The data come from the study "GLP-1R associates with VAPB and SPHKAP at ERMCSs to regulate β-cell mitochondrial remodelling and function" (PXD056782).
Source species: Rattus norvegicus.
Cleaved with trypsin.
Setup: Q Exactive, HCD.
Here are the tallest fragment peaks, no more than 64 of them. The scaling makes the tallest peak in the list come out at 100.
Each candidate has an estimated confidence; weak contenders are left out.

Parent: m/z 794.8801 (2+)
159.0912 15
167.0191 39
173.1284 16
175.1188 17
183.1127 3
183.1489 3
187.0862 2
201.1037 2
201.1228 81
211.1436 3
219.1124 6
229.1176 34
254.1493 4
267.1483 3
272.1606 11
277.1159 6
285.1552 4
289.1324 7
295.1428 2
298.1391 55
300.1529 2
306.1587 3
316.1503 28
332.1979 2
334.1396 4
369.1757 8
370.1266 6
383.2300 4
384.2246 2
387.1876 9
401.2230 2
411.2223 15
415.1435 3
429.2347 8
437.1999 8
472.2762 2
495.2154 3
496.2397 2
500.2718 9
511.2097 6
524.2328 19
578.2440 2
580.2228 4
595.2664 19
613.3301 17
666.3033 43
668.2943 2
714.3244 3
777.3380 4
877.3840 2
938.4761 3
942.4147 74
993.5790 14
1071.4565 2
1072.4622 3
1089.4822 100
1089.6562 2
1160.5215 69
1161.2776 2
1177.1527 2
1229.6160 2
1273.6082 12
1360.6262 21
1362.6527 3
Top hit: DISLAFFEAASMMR, secure, 99%
Modified residues: none; Intensity explained: 77%; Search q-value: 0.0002; Neutral mass: 1587.746 Da; Order not fixed by the main ion series: D1-I2, F7-E8
Fragment annotation: 175.1188 y1 | 201.1228 a2 | 219.1124 internal-AF | 229.1176 b2 | 254.1493 internal-SLA-18 | 267.1483 internal-FF-28 | 272.1606 internal-SLA | 277.1159 internal-FE | 289.1324 y2-17 | 295.1428 internal-FF | 298.1391 b3-18 | 306.1587 y2 | 316.1503 b3 | 332.1979 internal-LAF | 411.2223 b4-18 | 429.2347 b4 | 437.1999 y3 | 472.2762 a5 | 500.2718 b5 | 524.2328 y4 | 578.2440 y5-17 | 595.2664 y5 | 666.3033 y6 | 777.3380 y7-18 | 942.4147 y8 | 1072.4622 y9-17 | 1089.4822 y9 | 1160.5215 y10 | 1273.6082 y11 | 1360.6262 y12